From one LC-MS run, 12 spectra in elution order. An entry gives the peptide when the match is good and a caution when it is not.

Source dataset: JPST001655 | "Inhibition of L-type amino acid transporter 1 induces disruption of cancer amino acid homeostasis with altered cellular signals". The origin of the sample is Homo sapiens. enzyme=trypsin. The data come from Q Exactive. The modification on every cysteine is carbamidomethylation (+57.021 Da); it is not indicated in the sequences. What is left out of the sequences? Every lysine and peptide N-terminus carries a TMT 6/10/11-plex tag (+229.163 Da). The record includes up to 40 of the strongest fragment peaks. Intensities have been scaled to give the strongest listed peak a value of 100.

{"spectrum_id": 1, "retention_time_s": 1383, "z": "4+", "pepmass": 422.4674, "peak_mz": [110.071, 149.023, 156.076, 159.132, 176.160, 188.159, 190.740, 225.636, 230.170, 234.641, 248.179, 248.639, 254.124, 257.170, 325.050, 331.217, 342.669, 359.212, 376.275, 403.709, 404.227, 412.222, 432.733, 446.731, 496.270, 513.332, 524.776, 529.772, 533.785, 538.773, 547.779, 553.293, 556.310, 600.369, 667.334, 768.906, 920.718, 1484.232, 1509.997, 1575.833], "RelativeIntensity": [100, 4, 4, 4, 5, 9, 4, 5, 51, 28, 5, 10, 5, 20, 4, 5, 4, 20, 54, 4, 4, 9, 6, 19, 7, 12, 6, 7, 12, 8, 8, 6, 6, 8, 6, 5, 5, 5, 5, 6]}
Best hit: EHGNRS(ph)PSHK
Match confidence: 0.99
Ions assigned: 110.071 (immonium H), 230.170 (intact tag), 248.639 (b2++), 257.170 (y2++), 331.217 (a1), 359.212 (b1), 376.275 (y1), 403.709 (b5-NH3++), 412.222 (b5++), 446.731 (b6-H3PO4++), 496.270 (b2), 513.332 (y2), 538.773 (b8-H3PO4++), 553.293 (b3), 600.369 (y3), 667.334 (b4)

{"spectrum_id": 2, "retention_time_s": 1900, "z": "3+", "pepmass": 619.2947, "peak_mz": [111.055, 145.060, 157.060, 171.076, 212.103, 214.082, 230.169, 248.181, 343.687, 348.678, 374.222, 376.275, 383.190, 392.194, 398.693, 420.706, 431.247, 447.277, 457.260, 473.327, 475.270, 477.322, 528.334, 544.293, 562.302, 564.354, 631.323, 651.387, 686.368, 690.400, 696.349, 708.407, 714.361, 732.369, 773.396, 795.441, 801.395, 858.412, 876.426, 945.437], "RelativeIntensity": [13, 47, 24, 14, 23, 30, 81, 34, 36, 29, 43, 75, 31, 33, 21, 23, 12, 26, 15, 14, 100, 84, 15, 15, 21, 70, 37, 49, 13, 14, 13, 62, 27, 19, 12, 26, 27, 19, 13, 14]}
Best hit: GSTSS(ph)TSGSSGSSTK
Match confidence: 0.55
Other possibilities: GSTSSTS(ph)GSSGSSTK, 0.20; GSTSST(ph)SGSSGSSTK, 0.15
Ions assigned, assuming the first: 145.060 (int SG), 230.169 (intact tag), 374.222 (b2), 376.275 (y1), 447.277 (a3), 457.260 (b3-H2O), 475.270 (b3), 477.322 (y2), 544.293 (b4-H2O), 562.302 (b4), 564.354 (y3), 631.323 (b5-H3PO4), 651.387 (y4), 690.400 (y5-H2O), 708.407 (y5), 732.369 (b6-H3PO4), 795.441 (y6), 876.426 (b8-H3PO4)

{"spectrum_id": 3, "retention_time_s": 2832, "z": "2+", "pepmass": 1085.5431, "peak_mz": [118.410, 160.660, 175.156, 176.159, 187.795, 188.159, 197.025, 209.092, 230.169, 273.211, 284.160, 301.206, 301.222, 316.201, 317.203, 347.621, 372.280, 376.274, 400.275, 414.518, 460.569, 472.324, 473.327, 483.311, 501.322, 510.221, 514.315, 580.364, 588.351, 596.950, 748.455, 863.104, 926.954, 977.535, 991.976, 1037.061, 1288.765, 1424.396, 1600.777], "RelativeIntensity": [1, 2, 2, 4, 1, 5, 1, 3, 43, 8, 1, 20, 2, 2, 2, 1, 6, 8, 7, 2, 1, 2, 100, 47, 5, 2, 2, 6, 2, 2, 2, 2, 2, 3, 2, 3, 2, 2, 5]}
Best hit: AVT(ph)PVSQGSNSSSADPK
Match confidence: 0.35
Other possibilities: AVTPVS(ph)QGSNSSSADPK, 0.15; AVTPVSQGSNSS(ph)SADPK, 0.10; AVTPVSQGS(ph)NSSSADPK, 0.10
Ions assigned, assuming the first: 230.169 (intact tag), 273.211 (a1), 284.160 (int PVS), 301.206 (b1), 372.280 (a2), 376.274 (y1), 400.275 (b2), 473.327 (y2), 483.311 (b3-H3PO4), 580.364 (b4-H3PO4), 588.351 (y3)

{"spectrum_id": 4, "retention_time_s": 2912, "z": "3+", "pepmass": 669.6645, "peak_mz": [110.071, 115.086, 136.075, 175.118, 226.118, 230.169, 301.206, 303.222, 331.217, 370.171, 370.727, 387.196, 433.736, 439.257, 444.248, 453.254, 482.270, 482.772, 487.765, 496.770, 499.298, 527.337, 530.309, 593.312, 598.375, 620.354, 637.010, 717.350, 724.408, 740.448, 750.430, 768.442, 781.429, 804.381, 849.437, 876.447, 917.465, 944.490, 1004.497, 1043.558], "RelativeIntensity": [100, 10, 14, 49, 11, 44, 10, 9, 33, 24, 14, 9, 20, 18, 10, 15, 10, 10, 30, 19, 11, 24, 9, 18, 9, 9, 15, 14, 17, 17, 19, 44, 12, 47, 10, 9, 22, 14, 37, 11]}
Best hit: TPVAS(ph)THSISSAATPDR
Match confidence: 0.65
Other possibilities: TPVAST(ph)HSISSAATPDR, 0.35
Ions assigned, assuming the first: 110.071 (immonium H), 175.118 (y1), 230.169 (intact tag), 303.222 (a1), 331.217 (b1), 370.171 (y3-NH3), 387.196 (y3), 453.254 (b7-H3PO4++), 496.770 (b8-H3PO4++), 527.337 (b3), 598.375 (b4), 717.350 (y7), 768.442 (b6-H3PO4), 804.381 (y8), 917.465 (y9), 1004.497 (y10)

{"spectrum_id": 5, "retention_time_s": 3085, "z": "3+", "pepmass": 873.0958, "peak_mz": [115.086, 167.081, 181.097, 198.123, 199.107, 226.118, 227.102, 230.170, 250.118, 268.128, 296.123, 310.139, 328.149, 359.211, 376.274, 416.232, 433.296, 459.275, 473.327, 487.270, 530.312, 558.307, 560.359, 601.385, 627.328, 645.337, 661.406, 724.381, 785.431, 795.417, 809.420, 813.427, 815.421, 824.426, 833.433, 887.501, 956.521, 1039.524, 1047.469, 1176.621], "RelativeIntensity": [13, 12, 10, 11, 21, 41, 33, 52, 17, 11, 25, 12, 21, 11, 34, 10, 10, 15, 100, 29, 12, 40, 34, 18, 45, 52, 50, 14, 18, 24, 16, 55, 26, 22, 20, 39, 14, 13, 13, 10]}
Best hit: EGAASPAPETPQPTS(ph)PETSPK
Match confidence: 0.90
Other possibilities: EGAASPAPET(ph)PQPTSPETSPK, 0.05
Ions assigned, assuming the first: 181.097 (int TP-H2O), 198.123 (int PQ-CO), 199.107 (int TP), 226.118 (int PQ), 227.102 (int PE), 230.170 (intact tag), 310.139 (int PET-H2O), 328.149 (int PET), 359.211 (b1), 376.274 (y1), 416.232 (b2), 459.275 (a3), 473.327 (y2), 487.270 (b3), 530.312 (a4), 558.307 (b4), 560.359 (y3), 627.328 (b5-H2O), 645.337 (b5), 661.406 (y4), 724.381 (b6-H2O), 785.431 (a7), 795.417 (b7-H2O), 813.427 (b7), 887.501 (y6), 956.521 (y7-H3PO4), 1039.524 (b9)

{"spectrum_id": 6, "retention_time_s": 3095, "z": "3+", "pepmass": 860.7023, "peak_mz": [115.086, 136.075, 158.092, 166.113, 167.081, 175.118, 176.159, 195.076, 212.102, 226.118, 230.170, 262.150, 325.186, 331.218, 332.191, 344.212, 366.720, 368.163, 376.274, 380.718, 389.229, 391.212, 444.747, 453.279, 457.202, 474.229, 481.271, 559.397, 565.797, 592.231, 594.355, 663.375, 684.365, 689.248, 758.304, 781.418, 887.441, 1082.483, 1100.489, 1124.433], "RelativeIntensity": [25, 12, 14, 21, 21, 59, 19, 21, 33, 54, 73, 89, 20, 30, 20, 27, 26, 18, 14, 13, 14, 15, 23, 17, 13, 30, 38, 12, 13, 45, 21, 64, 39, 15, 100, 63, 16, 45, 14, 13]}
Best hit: NHLS(ph)PQQGGATPQVPS(ph)PCCR
Match confidence: 0.90
Ions assigned: 158.092 (y1-NH3), 175.118 (y1), 226.118 (int PQ), 230.170 (intact tag), 325.186 (int PQV), 332.191 (b4-H3PO4++), 344.212 (b1), 380.718 (b5-H3PO4++), 444.747 (b6-H3PO4++), 453.279 (a2), 481.271 (b2), 565.797 (b9-H3PO4++), 592.231 (y4), 594.355 (b3), 663.375 (b4-H3PO4), 758.304 (y6-H3PO4), 1082.483 (y9-H3PO4)

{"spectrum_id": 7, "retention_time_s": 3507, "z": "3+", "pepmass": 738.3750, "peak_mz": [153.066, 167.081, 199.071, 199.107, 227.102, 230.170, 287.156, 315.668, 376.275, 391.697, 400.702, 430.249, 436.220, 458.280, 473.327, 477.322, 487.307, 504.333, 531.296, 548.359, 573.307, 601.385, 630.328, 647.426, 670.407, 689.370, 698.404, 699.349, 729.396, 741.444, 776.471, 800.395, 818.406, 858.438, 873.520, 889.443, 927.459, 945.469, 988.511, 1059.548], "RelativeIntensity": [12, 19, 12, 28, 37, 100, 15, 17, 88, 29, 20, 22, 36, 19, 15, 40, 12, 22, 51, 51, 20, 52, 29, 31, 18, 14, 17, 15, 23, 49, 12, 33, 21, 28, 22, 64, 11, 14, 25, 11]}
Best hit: AETPTESVS(ph)EPEVATK
Match confidence: 0.85
Other possibilities: AETPTES(ph)VSEPEVATK, 0.05
Ions assigned, assuming the first: 230.170 (intact tag), 376.275 (y1), 430.249 (b2), 477.322 (y2), 531.296 (b3), 548.359 (y3), 647.426 (y4), 729.396 (b5), 776.471 (y5), 858.438 (b6), 873.520 (y6), 927.459 (b7-H2O), 945.469 (b7)

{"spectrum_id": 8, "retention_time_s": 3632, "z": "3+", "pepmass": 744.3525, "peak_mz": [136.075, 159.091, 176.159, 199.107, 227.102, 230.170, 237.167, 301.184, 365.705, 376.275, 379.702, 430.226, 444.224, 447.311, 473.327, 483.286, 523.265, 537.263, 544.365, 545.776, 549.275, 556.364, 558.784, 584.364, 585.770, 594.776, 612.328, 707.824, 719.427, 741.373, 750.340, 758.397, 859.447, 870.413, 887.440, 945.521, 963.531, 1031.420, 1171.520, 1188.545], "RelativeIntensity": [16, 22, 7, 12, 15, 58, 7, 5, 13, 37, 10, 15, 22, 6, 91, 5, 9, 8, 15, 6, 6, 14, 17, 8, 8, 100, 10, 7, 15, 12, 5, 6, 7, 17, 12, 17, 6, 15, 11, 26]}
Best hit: NREEEWDPEYT(ph)PK
Match confidence: 0.99
Ions assigned: 136.075 (immonium Y), 159.091 (immonium W), 199.107 (int PE-CO), 227.102 (int PE), 230.170 (intact tag), 237.167 (y2++), 376.275 (y1), 379.702 (b4++), 444.224 (b5++), 473.327 (y2), 483.286 (b2-NH3), 537.263 (b6++), 556.364 (y3-H3PO4), 585.770 (b7-H2O++), 594.776 (b7++), 612.328 (b3-NH3), 707.824 (b9++), 719.427 (y4-H3PO4), 741.373 (b4-NH3), 758.397 (b4), 859.447 (a5), 870.413 (b5-NH3), 887.440 (b5), 945.521 (y6-H3PO4), 1171.520 (b7-NH3), 1188.545 (b7)

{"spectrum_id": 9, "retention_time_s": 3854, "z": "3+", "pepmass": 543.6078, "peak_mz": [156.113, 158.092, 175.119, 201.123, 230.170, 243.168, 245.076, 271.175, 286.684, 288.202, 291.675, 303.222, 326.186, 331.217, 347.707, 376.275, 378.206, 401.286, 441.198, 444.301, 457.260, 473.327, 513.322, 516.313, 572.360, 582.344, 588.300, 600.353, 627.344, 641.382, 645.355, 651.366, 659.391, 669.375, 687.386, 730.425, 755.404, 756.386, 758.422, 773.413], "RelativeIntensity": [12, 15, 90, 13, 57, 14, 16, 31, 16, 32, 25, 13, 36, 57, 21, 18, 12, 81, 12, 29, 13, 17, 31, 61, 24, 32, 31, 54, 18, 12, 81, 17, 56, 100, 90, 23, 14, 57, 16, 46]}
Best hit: TLS(ph)SSAQEDIIR
Match confidence: 0.65
Other possibilities: TLSS(ph)SAQEDIIR, 0.25; TLSSS(ph)AQEDIIR, 0.10
Ions assigned, assuming the first: 158.092 (y1-NH3), 175.119 (y1), 230.170 (intact tag), 245.076 (int ED), 271.175 (y2-NH3), 288.202 (y2), 303.222 (a1), 331.217 (b1), 378.206 (y6-H2O++), 401.286 (y3), 444.301 (b2), 513.322 (b3-H3PO4), 516.313 (y4), 600.353 (b4-H3PO4), 627.344 (y5-H2O), 645.355 (y5), 687.386 (b5-H3PO4), 755.404 (y6-H2O), 756.386 (y6-NH3), 758.422 (b6-H3PO4), 773.413 (y6)

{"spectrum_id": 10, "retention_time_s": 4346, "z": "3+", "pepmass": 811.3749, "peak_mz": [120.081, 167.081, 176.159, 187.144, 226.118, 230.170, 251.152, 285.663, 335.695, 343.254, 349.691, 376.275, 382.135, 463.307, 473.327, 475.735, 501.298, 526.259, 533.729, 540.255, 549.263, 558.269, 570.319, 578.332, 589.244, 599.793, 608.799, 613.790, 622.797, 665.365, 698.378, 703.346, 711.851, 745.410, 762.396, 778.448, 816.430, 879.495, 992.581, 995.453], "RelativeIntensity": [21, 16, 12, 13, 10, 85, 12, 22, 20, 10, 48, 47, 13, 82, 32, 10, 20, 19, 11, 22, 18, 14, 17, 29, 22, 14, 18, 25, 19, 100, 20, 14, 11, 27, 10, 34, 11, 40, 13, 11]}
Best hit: RDS(ph)QSS(ph)NEFLTISDSK
Match confidence: 0.65
Other possibilities: RDS(ph)QS(ph)SNEFLTISDSK, 0.30
Ions assigned, assuming the first: 120.081 (immonium F), 230.170 (intact tag), 251.152 (b2++), 285.663 (b3-H3PO4++), 349.691 (b4-H3PO4++), 376.275 (y1), 463.307 (y2), 501.298 (b2), 533.729 (b7-H3PO4++), 578.332 (y3), 665.365 (y4), 698.378 (b4-H3PO4), 778.448 (y5), 879.495 (y6), 992.581 (y7)

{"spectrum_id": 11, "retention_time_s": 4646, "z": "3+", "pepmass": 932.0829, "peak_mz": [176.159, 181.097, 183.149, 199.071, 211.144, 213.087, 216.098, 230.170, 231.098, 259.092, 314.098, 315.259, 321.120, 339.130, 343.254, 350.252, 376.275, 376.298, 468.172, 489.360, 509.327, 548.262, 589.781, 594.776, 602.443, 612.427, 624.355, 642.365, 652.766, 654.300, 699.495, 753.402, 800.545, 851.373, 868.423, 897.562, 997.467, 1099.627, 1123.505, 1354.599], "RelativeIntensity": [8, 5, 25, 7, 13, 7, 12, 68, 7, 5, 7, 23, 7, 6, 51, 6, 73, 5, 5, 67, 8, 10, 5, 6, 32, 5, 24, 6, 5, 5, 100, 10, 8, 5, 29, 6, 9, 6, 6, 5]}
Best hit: LPS(ph)DEDES(ph)GTEESDNTPLLK
Match confidence: 0.40
Other possibilities: LPS(ph)DEDESGTEES(ph)DNTPLLK, 0.35; LPS(ph)DEDESGT(ph)EESDNTPLLK, 0.25
Ions assigned, assuming the first: 183.149 (int PL-CO), 211.144 (int PL), 213.087 (int TE-H2O), 216.098 (int NT), 230.170 (intact tag), 231.098 (int TE), 259.092 (int EE), 315.259 (a1), 343.254 (b1), 350.252 (y4++), 376.275 (y1), 489.360 (y2), 509.327 (b3-H3PO4), 602.443 (y3), 624.355 (b4-H3PO4), 699.495 (y4), 753.402 (b5-H3PO4), 800.545 (y5), 851.373 (b5), 868.423 (b6-H3PO4), 897.562 (y6-NH3), 997.467 (b7-H3PO4), 1099.627 (y8-NH3)

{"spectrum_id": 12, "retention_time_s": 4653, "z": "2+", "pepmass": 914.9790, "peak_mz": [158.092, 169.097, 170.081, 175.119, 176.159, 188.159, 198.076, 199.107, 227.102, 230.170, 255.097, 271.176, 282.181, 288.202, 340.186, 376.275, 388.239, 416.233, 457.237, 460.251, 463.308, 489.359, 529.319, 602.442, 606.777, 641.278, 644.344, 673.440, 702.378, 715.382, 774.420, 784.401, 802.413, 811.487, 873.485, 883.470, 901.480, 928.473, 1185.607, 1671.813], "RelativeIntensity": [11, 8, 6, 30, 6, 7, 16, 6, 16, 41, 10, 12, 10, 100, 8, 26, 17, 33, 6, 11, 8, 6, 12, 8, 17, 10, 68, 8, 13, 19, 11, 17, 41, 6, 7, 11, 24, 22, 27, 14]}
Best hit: GEIDASVPELEGDLR
Match confidence: 0.99
Ions assigned: 158.092 (y1-NH3), 175.119 (y1), 199.107 (int PE-CO), 227.102 (int PE), 230.170 (intact tag), 271.176 (y2-NH3), 288.202 (y2), 340.186 (int PEL), 388.239 (a2), 416.233 (b2), 460.251 (y4), 529.319 (b3), 641.278 (int PELEGD), 644.344 (b4), 702.378 (y6), 715.382 (b5), 774.420 (a6), 784.401 (b6-H2O), 802.413 (b6), 873.485 (a7), 883.470 (b7-H2O), 901.480 (b7), 928.473 (y8), 1185.607 (y11)